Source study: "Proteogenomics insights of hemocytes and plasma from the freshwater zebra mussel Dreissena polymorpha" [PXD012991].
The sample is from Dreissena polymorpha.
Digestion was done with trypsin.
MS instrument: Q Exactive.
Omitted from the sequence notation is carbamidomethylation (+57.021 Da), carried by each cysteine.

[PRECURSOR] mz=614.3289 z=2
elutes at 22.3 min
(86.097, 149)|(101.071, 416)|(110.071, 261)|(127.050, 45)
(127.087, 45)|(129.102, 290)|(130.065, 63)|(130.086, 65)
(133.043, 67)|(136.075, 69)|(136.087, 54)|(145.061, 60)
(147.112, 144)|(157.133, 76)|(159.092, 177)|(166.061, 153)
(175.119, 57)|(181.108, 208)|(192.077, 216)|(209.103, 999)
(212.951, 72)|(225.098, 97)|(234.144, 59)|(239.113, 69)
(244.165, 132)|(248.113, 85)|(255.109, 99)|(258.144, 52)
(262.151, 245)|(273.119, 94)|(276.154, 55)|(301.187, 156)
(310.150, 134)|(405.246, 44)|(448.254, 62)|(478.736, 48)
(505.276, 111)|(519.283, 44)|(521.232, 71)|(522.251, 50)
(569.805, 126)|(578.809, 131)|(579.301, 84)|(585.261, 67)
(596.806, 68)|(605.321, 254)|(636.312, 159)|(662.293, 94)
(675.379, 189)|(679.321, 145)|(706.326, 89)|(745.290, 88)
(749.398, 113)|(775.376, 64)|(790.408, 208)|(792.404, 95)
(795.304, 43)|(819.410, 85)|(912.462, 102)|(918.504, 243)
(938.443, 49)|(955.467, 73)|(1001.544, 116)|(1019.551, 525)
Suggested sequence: AHTKDGLGFGPK
Conf.: 99%
PTMs: none | Theoretical neutral mass: 1226.6408 Da | Intensity explained: 53% | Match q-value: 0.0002 | From protein: Transgelin (DPMN_050046, A0A9D4CG07) | Protein's organism: Dreissena polymorpha | Neutral mass: 1226.643 Da | Order not fixed by the main ion series: G6-L7
Identified fragments:
mz,ion
147.112,y1
244.165,y2
301.187,y3
448.254,y4
505.276,y5
675.379,y7
790.408,y8
918.504,y9
1019.551,y10
578.809,y11²⁺
209.103,b2
310.150,b3
129.102,y1-H2O
130.086,y1-NH3
1001.544,y10-H2O
569.805,y11-H2O²⁺
181.108,a2
605.321,parent-H2O²⁺
239.113,HT internal
86.097,imm. L/I
110.071,imm. H